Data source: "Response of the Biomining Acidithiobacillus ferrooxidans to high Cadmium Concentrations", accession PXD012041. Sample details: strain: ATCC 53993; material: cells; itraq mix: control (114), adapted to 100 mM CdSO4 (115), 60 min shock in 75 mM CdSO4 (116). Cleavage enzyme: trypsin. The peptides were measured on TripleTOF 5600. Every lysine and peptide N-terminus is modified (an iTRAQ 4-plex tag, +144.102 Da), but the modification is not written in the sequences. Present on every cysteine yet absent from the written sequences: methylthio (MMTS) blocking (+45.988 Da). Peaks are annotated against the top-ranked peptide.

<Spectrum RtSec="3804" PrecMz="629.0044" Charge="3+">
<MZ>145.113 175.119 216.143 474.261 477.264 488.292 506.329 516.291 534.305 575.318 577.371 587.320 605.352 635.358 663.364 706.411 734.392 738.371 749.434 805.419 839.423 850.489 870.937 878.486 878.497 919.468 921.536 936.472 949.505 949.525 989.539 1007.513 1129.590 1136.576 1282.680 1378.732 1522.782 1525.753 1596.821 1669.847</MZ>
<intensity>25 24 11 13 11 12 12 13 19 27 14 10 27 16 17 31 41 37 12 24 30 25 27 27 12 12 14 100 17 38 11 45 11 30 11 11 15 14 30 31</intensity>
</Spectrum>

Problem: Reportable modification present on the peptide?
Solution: No, none.

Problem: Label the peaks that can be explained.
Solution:
| m/z | ion |
|---|---|
| 175.119 | y1 |
| 216.143 | b1 |
| 474.261 | y4 |
| 477.264 | b4 |
| 516.291 | int. GGKE |
| 575.318 | y5 |
| 738.371 | y6 |
| 839.423 | y7 |
| 878.497 | b6 |
| 919.468 | y8-NH3 |
| 921.536 | a7 |
| 936.472 | y8 |
| 949.525 | b7 |
| 1007.513 | y9 |
| 1136.576 | y10 |
| 1522.782 | y13 |
| 1669.847 | y14 |

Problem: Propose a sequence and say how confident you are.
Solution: AFGGKEAPTYTGIER
ID confidence: 99%

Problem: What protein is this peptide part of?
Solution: Sub-unit I of an aa3-type cytochrome oxidase (coxA, O86945), residues 86 to 100; it is shared, with other genes numbering 1.

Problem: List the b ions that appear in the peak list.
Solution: b1, b4, b6 and b7.